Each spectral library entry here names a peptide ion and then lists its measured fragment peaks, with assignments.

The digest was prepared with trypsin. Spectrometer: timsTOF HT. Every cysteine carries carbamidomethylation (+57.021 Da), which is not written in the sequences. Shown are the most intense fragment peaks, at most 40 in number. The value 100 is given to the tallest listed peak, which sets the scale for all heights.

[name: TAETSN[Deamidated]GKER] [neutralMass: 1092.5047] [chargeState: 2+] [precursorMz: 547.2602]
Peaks
- 302.139 = 2 <b3>
- 488.238 = 1
- 489.278 = 4 <y4>
- 604.306 = 5 <y5>
- 673.323 = 1 <y6-H2O>
- 691.339 = 8 <y6>
- 792.388 = 15 <y7>
- 885.397 = 2
- 903.419 = 6 <y8-H2O>
- 921.431 = 18 <y8>
- 978.474 = 3
- 992.466 = 6 <y9>
- 1075.501 = 9
- 1093.516 = 100 <precursor>
END
Probability correct: 99%

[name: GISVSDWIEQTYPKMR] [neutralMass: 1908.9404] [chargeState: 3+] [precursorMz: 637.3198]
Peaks
- 258.142 = 6 <b3>
- 312.213 = 6
- 348.162 = 6
- 357.215 = 11 <b4>
- 389.148 = 10 <int. SDW>
- 446.185 = 6
- 474.236 = 6
- 502.231 = 8 <int. SDWI>
- 527.325 = 6
- 531.313 = 23 <y4>
- 583.310 = 14 <y9(2+)>
- 614.766 = 6
- 676.359 = 7
- 689.333 = 6
- 733.864 = 9 <y11(2+)>
- 761.435 = 20
- 768.878 = 8
- 777.392 = 10
- 786.381 = 6
- 829.451 = 6
- 831.898 = 5
- 871.423 = 25
- 875.412 = 7
- 923.479 = 14 <y7>
- 1052.521 = 25 <y8>
- 1351.683 = 29 <y10>
- 1553.738 = 100 <y12>
- 1652.810 = 33 <y13>
- 1720.841 = 17
- 1739.847 = 94 <y14>
END
Probability correct: 99%

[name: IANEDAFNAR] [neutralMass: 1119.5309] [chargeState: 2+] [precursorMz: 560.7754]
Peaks
- 299.170 = 15 <b3>
- 360.200 = 17 <y3>
- 411.657 = 4
- 471.710 = 4
- 480.760 = 4
- 495.724 = 4 <y9-NH3(2+)>
- 507.270 = 14 <y4>
- 515.770 = 8
- 526.299 = 4
- 530.753 = 4
- 534.270 = 4
- 534.311 = 8
- 544.740 = 4
- 551.772 = 14 <precursor-H2O(2+)>
- 552.262 = 17 <precursor-NH3(2+)>
- 578.306 = 40 <y5>
- 603.325 = 4
- 620.337 = 21
- 642.365 = 8
- 692.360 = 6
- 693.337 = 48 <y6>
- 703.336 = 5
- 734.423 = 13
- 763.381 = 4
- 804.366 = 7 <y7-H2O>
- 808.397 = 16
- 822.373 = 47 <y7>
- 832.367 = 4
- 844.414 = 6
- 901.468 = 5
- 918.391 = 12
- 918.413 = 5 <y8-H2O>
- 919.390 = 19 <y8-NH3>
- 919.480 = 36
- 936.419 = 100 <y8>
- 947.371 = 4
- 990.428 = 17 <y9-NH3>
- 1007.457 = 45 <y9>
- 1018.429 = 4
- 1120.537 = 31 <precursor>
END
Probability correct: 99%

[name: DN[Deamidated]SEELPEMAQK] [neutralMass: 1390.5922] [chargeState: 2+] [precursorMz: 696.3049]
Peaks
- 258.148 = 3 <y2-NH3>
- 300.083 = 2 <b3-H2O>
- 346.207 = 5 <y3>
- 401.126 = 4
- 429.126 = 12 <b4-H2O>
- 429.174 = 2
- 447.136 = 8 <b4>
- 461.155 = 4
- 473.184 = 2
- 478.226 = 3
- 489.204 = 3
- 548.185 = 3 <a5>
- 557.239 = 4 <int. PEMAQ>
- 558.172 = 12 <b5-H2O>
- 574.235 = 3
- 576.181 = 12 <b5>
- 643.258 = 5
- 661.266 = 9 <a6>
- 671.253 = 9 <b6-H2O>
- 687.341 = 2
- 688.330 = 6
- 689.265 = 17 <b6>
- 690.283 = 3
- 703.346 = 100 <y6>
- 816.428 = 23 <y7>
- 821.391 = 5
- 821.413 = 2
- 905.474 = 5
- 910.404 = 3
- 934.465 = 2
- 945.468 = 18 <y8>
- 1074.510 = 6 <y9>
- 1161.538 = 4 <y10>
- 1161.554 = 5
- 1187.471 = 3
- 1193.536 = 3
- 1356.653 = 4
- 1373.588 = 17
- 1390.695 = 8
- 1391.605 = 56 <precursor>
END
Probability correct: 98%

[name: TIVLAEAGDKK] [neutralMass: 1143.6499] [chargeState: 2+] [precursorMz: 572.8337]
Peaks
- 253.153 = 7
- 301.149 = 4 <int. GDK>
- 314.209 = 8 <b3>
- 390.231 = 6 <y3>
- 399.253 = 7
- 416.230 = 5 <y8(2+)>
- 444.171 = 5
- 447.253 = 9 <y4>
- 465.767 = 17 <y9(2+)>
- 480.311 = 4 <b5-H2O>
- 498.336 = 7 <b5>
- 518.289 = 13 <y5>
- 558.299 = 5
- 615.308 = 12
- 629.338 = 4 <y6-H2O>
- 647.340 = 20 <y6>
- 656.333 = 4
- 693.286 = 4
- 718.375 = 77 <y7>
- 719.366 = 9
- 784.422 = 5
- 815.419 = 6
- 831.453 = 100 <y8>
- 842.443 = 4
- 930.526 = 91 <y9>
- 1144.662 = 52 <precursor>
END
Probability correct: 99%